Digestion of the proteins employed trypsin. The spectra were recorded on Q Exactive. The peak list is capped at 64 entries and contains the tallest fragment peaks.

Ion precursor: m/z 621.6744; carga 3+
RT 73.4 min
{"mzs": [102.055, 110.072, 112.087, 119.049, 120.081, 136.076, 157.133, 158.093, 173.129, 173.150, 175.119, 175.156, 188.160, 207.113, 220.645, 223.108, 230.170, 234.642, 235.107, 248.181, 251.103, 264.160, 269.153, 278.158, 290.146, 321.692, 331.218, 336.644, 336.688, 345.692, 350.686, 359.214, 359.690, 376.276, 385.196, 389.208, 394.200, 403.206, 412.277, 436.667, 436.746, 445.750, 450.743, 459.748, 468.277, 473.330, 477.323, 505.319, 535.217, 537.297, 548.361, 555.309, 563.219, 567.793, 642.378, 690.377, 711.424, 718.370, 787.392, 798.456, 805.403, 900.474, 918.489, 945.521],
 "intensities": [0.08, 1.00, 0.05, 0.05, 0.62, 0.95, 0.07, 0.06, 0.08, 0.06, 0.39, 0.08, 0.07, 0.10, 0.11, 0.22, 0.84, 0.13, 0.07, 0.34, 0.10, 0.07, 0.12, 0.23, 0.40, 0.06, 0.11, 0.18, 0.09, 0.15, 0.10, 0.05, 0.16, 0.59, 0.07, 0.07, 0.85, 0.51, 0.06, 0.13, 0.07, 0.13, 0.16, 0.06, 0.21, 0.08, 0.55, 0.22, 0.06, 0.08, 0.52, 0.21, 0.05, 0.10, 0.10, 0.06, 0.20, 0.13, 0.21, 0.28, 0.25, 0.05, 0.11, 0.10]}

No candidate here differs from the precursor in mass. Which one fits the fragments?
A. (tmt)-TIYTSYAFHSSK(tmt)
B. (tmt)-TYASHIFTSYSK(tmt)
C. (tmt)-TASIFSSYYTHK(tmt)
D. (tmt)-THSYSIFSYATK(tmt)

Pick D, (tmt)-THSYSIFSYATK(tmt). Counting the matched b and y ions gives 2 for A, 2 for B, 2 for C and 17 for D.

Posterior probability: 99%
Annotation: [(110.072, "imm. H"), (120.081, "imm. F"), (136.076, "imm. Y"), (207.113, "int(FS-CO)"), (223.108, "int(SY-CO)"), (230.170, "intact tag"), (234.642, "b(2) 2+"), (235.107, "int(FS)"), (251.103, "int(SY)"), (269.153, "b(3)-H2O 2+"), (278.158, "b(3) 2+"), (331.218, "b(1)"), (350.686, "b(4)-H2O 2+"), (359.690, "b(4) 2+"), (376.276, "y(1)"), (394.200, "b(5)-H2O 2+"), (403.206, "b(5) 2+"), (450.743, "b(6)-H2O 2+"), (459.748, "b(6) 2+"), (468.277, "b(2)"), (477.323, "y(2)"), (537.297, "b(3)-H2O"), (548.361, "y(3)"), (555.309, "b(3)"), (567.793, "b(8)-H2O 2+"), (690.377, "a(4)"), (711.424, "y(4)"), (718.370, "b(4)"), (787.392, "b(5)-H2O"), (798.456, "y(5)"), (805.403, "b(5)"), (900.474, "b(6)-H2O"), (918.489, "b(6)"), (945.521, "y(6)")]